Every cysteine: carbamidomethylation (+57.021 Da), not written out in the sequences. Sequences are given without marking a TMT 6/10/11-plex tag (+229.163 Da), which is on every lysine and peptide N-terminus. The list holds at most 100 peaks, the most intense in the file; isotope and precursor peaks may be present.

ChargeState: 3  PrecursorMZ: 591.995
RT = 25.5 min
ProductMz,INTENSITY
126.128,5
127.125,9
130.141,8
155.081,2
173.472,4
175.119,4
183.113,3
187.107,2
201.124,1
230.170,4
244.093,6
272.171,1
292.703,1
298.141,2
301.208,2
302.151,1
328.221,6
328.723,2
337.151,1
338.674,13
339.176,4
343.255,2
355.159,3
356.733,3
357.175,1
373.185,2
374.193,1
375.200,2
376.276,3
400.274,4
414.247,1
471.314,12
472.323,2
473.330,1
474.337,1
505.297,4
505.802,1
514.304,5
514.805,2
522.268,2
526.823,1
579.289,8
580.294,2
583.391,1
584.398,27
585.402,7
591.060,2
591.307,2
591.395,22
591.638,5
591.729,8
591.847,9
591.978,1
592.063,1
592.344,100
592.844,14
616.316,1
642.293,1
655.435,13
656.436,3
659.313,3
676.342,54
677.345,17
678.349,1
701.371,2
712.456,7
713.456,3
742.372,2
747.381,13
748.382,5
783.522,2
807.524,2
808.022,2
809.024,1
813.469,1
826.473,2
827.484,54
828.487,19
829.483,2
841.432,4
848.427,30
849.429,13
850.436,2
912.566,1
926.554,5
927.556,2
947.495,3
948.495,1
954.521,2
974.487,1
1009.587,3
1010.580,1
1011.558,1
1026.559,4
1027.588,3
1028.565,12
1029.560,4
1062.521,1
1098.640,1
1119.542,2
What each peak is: 175.12 y1 +R, 375.20 y3 +AE, 522.27 y4 +F, 579.29 y5 +G, 676.34 y6 +P, 338.67 y6^2+, 747.38 y7 +A, 374.19 y7^2+, 848.43 y8 +T, 947.50 y9 +V, 1062.52 y10 +D, 1119.54 y11 +G, 301.21 b1 +A, 400.27 b2 +V, 471.31 b3 +A, 584.40 b4 +L, 655.44 b5 +A, 712.46 b6 +G, 827.48 b7 +D, 926.55 b8 +V, 1098.64 b10 +TA, 659.31 y6-NH3, 1009.59 b9-H2O, 155.08 internal PG, 183.11 internal VT-H2O, 201.12 internal VT, 244.09 internal AGD, 302.15 internal PGF, 357.18 internal LAGD, 373.19 internal APGF, 230.17 tag ion, 126.13 reporter, 127.13 reporter, 130.14 reporter, 339.18 y6^2+ isotope, 580.29 y5 isotope, 585.40 b4 isotope, 656.44 b5 isotope, 677.35 y6 isotope, 678.35 y6 2nd isotope, 713.46 b6 isotope, 748.38 y7 isotope, 828.49 b7 isotope, 849.43 y8 isotope, 850.44 y8 2nd isotope, 927.56 b8 isotope, 948.50 y9 isotope
Ranked matches:
#1 AVALAGDVTAPGFAER: 99%
Monoisotopic mass: 1772.9624 Da
Intensity explained: 59%
From protein: Uncharacterized protein (CHLRE_03g213313v5, A8JBX4)
Location: 100-115
Precursor neutral mass: 1772.963 Da
Order taken from the database: A14-E15

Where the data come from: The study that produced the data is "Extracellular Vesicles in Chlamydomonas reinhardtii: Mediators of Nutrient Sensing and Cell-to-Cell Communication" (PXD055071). The biological source of the sample is Chlamydomonas reinhardtii. The sample: material: extracellular vesicles from culture medium. Cleavage enzyme: trypsin. The peptide ions were fragmented by HCD; the mass spectrometer was Orbitrap Fusion.